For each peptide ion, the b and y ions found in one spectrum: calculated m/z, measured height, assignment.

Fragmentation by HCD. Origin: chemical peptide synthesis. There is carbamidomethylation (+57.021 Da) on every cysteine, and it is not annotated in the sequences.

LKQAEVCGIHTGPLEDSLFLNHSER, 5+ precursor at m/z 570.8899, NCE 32
175.119; 25 <y1+>
242.186; 20 <b2+>
264.630; 5 <y4++>
285.666; 5 <b5++>
301.487; 3 <y7+++>
304.162; 5 <y2+>
321.651; 15 <y5++>
370.245; 15 <b3+>
378.193; 27 <y6++>
391.194; 21 <y3+>
432.224; 7 <b12+++>
441.282; 2 <b4+>
451.728; 100 <y7++>
508.270; 33 <y8++>
519.595; 3 <y13+++>
528.253; 29 <y4+>
551.786; 36 <y9++>
568.798; 7 <b10++>
570.325; 17 <b5+>
609.299; 55 <y10++>
617.971; 4 <y16+++>
619.322; 8 <b11++>
642.295; 60 <y5+>
647.832; 83 <b12++>
669.393; 12 <b6+>
673.820; 19 <y11++>
674.673; 5 <y18+++>
696.359; 18 <b13++>
728.016; 9 <y19+++>
730.362; 9 <y12++>
752.901; 27 <b14++>
755.379; 46 <y6+>
778.889; 6 <y13++>
807.400; 8 <y14++>
817.422; 8 <b15++>
874.935; 6 <b16++>
886.445; 5 <b8+>
902.448; 32 <y7+>
918.451; 5 <b17++>
999.529; 5 <b9+>

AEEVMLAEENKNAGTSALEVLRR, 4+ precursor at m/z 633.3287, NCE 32
175.119; 13 <y1+>
201.087; 100 <b2+>
272.190; 1 <y4++>
330.130; 47 <b3+>
393.253; 2 <y6++>
429.198; 12 <b4+>
472.276; 5 <y13+++>
472.288; 5 <y8++>
510.290; 4 <y14+++>
551.322; 12 <y10++>
553.304; 7 <y15+++>
560.238; 2 <b5+>
586.841; 15 <y11++>
596.318; 20 <y16+++>
619.997; 74 <y17+++>
643.862; 33 <y12++>
657.692; 80 <y18+++>
672.415; 2 <y5+>
673.323; 2 <b6+>
701.372; 100 <y19+++>
707.910; 13 <y13++>
734.395; 51 <y20+++>
764.931; 26 <y14++>
777.409; 50 <y21+++>
820.423; 9 <y22+++>
829.453; 34 <y15++>
893.974; 38 <y16++>
929.492; 81 <y17++>
986.035; 29 <y18++>
1051.555; 16 <y19++>

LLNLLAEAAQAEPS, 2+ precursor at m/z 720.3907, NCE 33
106.050; 2 <y1+>
203.103; 100 <y2+>
227.175; 5 <b2+>
332.145; 1 <y3+>
341.218; 14 <b3+>
403.182; 1 <y4+>
454.302; 9 <b4+>
531.241; 1 <y5+>
567.386; 3 <b5+>
602.278; 1 <y6+>
638.424; 2 <b6+>
767.466; 3 <b7+>
838.503; 5 <b8+>
909.540; 4 <b9+>
1037.599; 1 <b10+>
1108.636; 2 <b11+>
1213.606; 1 <y12+>
1237.679; 1 <b12+>

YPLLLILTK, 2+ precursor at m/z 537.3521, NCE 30
147.113; 16 <y1+>
248.160; 8 <y2+>
261.123; 22 <b2+>
374.207; 9 <b3+>
455.820; 100 <y8++>
474.329; 9 <y4+>
587.413; 24 <y5+>
700.497; 43 <y6+>
813.581; 55 <y7+>
910.634; 28 <y8+>

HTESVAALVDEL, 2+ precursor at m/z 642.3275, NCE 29
132.102; 16 <y1+>
239.114; 4 <b2+>
261.145; 12 <y2+>
313.151; 5 <b6++>
348.669; 31 <b7++>
368.156; 2 <b3+>
376.171; 18 <y3+>
405.211; 47 <b8++>
454.745; 21 <b9++>
455.188; 3 <b4+>
475.240; 9 <y4+>
512.259; 2 <b10++>
554.257; 12 <b5+>
588.324; 4 <y5+>
625.294; 26 <b6+>
659.361; 2 <y6+>
696.331; 100 <b7+>
809.415; 91 <b8+>
908.484; 38 <b9+>
1023.511; 28 <b10+>
1152.553; 10 <b11+>

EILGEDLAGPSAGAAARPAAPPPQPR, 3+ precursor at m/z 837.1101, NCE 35
175.119; 3 <y1+>
243.134; 22 <b2+>
272.172; 5 <y2+>
356.218; 3 <b3+>
413.239; 1 <b4+>
497.283; 1 <y4+>
542.282; 2 <b5+>
543.812; 1 <y10++>
594.336; 2 <y5+>
614.849; 2 <y12++>
650.368; 1 <y13++>
657.309; 4 <b6+>
678.878; 8 <y14++>
691.389; 11 <y6+>
714.397; 4 <y15++>
757.913; 3 <y16++>
762.426; 2 <y7+>
770.393; 1 <b7+>
806.439; 44 <y17++>
834.950; 100 <y18++>
841.430; 1 <b8+>
870.469; 70 <y19++>
927.011; 27 <y20++>
930.516; 13 <y9+>
984.524; 25 <y21++>
1049.045; 8 <y22++>
1077.556; 30 <y23++>
1134.098; 10 <y24++>

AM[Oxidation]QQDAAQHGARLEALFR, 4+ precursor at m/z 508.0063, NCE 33
175.119; 23 <y1+>
219.080; 13 <b2+>
390.556; 28 <y10+++>
435.271; 3 <y3+>
456.921; 12 <y12+++>
480.600; 17 <y13+++>
506.309; 9 <y4+>
516.801; 76 <y9++>
518.943; 16 <y14+++>
585.331; 100 <y10++>
635.351; 5 <y5+>
649.360; 42 <y11++>
684.878; 35 <y12++>
720.397; 33 <y13++>
748.435; 4 <y6+>
777.910; 53 <y14++>
841.940; 8 <y15++>

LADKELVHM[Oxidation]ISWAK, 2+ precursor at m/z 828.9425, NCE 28
147.113; 26 <y1+>
218.150; 35 <y2+>
404.229; 33 <y3+>
428.250; 32 <b4+>
491.261; 49 <y4+>
557.293; 51 <b5+>
670.377; 56 <b6+>
679.368; 61 <y11++>
736.882; 63 <y12++>
755.890; 63 <b13++>
769.445; 79 <b7+>
888.440; 100 <y7+>
906.504; 37 <b8+>
987.508; 41 <y8+>
1100.592; 51 <y9+>
1166.624; 44 <b10+>
1229.635; 34 <y10+>
1253.656; 18 <b11+>

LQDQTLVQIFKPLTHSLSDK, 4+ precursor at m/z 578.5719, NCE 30
147.113; 14 <y1+>
242.150; 91 <b2+>
262.140; 4 <y2+>
343.677; 7 <y6++>
349.172; 9 <y3+>
357.177; 12 <b3+>
462.598; 9 <y12+++>
485.235; 5 <b4+>
499.269; 41 <y9++>
505.284; 13 <y13+++>
538.307; 15 <y14+++>
549.288; 23 <y5+>
563.317; 29 <y10++>
576.001; 16 <y15+++>
586.283; 14 <b5+>
609.684; 21 <y16+++>
636.851; 30 <y11++>
686.347; 13 <y6+>
690.713; 24 <y18+++>
693.393; 58 <y12++>
699.367; 17 <b6+>
722.392; 15 <b19+++>
733.399; 12 <y19+++>
757.422; 81 <y13++>
798.436; 11 <b7+>
806.956; 89 <y14++>
863.499; 47 <y15++>
914.022; 100 <y16++>
997.531; 67 <y9+>
1125.626; 7 <y10+>
1272.695; 9 <y11+>

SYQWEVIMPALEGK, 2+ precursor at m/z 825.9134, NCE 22
147.113; 2 <y1+>
204.134; 16 <y2+>
251.103; 17 <b2+>
333.177; 13 <y3+>
379.161; 59 <b3+>
446.261; 5 <y4+>
517.298; 2 <y5+>
565.241; 28 <b4+>
614.351; 89 <y6+>
636.836; 3 <y11++>
694.283; 35 <b5+>
700.866; 38 <y12++>
745.391; 87 <y7+>
782.397; 2 <y13++>
793.352; 48 <b6+>
858.475; 100 <y8+>
906.436; 34 <b7+>
957.544; 71 <y9+>
1037.476; 23 <b8+>
1086.586; 65 <y10+>
1134.529; 2 <b9+>
1205.566; 2 <b10+>
1272.666; 68 <y11+>
1318.650; 4 <b11+>
1400.724; 3 <y12+>
1447.693; 5 <b12+>
1504.714; 1 <b13+>

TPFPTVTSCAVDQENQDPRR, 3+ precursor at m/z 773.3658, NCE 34
175.119; 35 <y1+>
199.108; 38 <b2+>
214.640; 31 <y3++>
346.176; 17 <b3+>
428.273; 83 <y3+>
521.755; 16 <y8++>
785.401; 3 <y6+>
787.852; 18 <y13++>
838.376; 41 <y14++>
887.910; 22 <y15++>
938.434; 33 <y16++>
986.961; 100 <y17++>
1042.502; 18 <y8+>
1060.495; 22 <y18++>
1157.529; 3 <y9+>

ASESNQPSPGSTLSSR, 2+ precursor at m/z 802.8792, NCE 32
159.076; 3 <b2+>
175.119; 2 <y1+>
262.151; 3 <y2+>
288.119; 2 <b3+>
349.183; 6 <y3+>
375.151; 3 <b4+>
402.714; 3 <y8++>
446.230; 1 <y9++>
462.267; 2 <y4+>
489.194; 6 <b5+>
494.757; 2 <y10++>
558.786; 1 <y11++>
563.315; 3 <y5+>
617.253; 10 <b6+>
650.347; 2 <y6+>
707.368; 2 <y7+>
714.305; 1 <b7+>
801.337; 1 <b8+>
804.421; 25 <y8+>
891.453; 8 <y9+>
988.506; 100 <y10+>
1116.564; 6 <y11+>
1230.607; 3 <y12+>
1317.639; 2 <y13+>
1446.682; 1 <y14+>

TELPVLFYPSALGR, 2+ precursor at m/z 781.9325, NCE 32
175.119; 29 <y1+>
231.098; 93 <b2+>
540.303; 12 <b5+>
600.346; 75 <y6+>
610.345; 23 <y11++>
763.410; 88 <y7+>
910.478; 97 <y8+>
1023.562; 100 <y9+>
1122.631; 22 <y10+>
1219.683; 84 <y11+>